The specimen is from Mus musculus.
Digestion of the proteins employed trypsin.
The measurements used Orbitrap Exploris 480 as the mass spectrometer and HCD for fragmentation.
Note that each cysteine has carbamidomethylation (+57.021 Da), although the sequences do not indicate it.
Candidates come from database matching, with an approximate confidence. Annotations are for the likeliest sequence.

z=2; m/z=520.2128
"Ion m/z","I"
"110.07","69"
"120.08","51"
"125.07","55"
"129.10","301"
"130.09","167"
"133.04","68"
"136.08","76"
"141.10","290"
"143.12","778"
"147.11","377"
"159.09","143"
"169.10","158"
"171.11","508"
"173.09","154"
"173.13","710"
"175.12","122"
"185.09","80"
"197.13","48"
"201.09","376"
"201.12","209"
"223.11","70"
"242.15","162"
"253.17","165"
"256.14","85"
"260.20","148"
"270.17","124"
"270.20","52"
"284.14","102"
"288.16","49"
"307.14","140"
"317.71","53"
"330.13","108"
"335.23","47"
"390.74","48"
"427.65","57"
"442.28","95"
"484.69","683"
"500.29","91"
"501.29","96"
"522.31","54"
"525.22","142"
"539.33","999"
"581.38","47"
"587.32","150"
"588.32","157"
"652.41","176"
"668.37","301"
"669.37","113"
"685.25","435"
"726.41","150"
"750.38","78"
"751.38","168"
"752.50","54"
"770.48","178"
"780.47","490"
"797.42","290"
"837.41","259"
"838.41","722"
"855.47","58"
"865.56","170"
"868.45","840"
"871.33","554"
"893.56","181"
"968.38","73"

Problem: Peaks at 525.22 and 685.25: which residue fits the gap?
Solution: The residue matching the gap of 160.03 is cysteine (C) with carbamidomethylation, residue mass 160.03.

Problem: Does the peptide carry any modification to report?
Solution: No, none.

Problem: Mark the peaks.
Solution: [(147.11, "y1"), (307.14, "y2"), (525.22, "y4"), (685.25, "y5"), (871.33, "y6"), (968.38, "y7"), (484.69, "y7^2"), (169.10, "b2"), (129.10, "y1-H2O"), (130.09, "y1-NH3"), (427.65, "y6-NH3^2"), (141.10, "a2"), (133.04, "immonium C(cam)"), (159.09, "immonium W")]

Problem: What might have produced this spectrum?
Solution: APWCSMCK, probability 0.99

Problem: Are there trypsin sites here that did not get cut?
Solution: No missed sites.

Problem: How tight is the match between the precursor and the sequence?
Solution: Calculation gives m/z 520.2115, hence an error of +2.4 ppm.

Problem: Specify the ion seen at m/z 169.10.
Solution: It is b2 at m/z 169.10: the first 2 residues (AP), charge 1+.

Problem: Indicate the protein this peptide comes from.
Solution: Protein disulfide-isomerase A5 (Pdia5, Q921X9), residues 177 to 184.